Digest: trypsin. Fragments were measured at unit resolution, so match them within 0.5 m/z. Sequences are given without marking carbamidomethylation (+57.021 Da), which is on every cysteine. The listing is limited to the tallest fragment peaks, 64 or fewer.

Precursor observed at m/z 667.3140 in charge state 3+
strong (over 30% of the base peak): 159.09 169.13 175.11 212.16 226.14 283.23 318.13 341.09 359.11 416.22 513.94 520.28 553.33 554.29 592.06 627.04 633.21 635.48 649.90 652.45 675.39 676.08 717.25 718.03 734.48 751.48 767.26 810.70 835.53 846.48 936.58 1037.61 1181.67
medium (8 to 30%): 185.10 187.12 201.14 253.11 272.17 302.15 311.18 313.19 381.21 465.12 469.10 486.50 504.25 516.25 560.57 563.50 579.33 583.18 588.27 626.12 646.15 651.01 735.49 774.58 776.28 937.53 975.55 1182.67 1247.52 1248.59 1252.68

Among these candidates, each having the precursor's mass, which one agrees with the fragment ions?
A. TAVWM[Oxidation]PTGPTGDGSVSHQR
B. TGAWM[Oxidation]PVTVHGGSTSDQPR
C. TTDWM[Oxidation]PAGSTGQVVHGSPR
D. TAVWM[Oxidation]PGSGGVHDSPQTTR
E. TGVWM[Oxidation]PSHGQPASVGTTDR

C (TTDWM[Oxidation]PAGSTGQVVHGSPR). Matches among the b and y ions: 5 for A, 6 for B, 17 for C, 7 for D and 5 for E.

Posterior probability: 99%
Explained peaks: 175.11 y1, 272.17 y2, 359.11 y3, 416.22 y4, 553.33 y5, 652.45 y6, 751.48 y7, 936.58 y9, 469.10 y9^2+, 313.19 y9^3+, 1037.61 y10, 1181.67 y12, 1252.68 y13, 627.04 y13^2+, 675.39 y14^2+, 318.13 b3, 504.25 b4, 185.10 b2-H2O, 159.09 W immonium, 937.53 y9 isotope, 1182.67 y12 isotope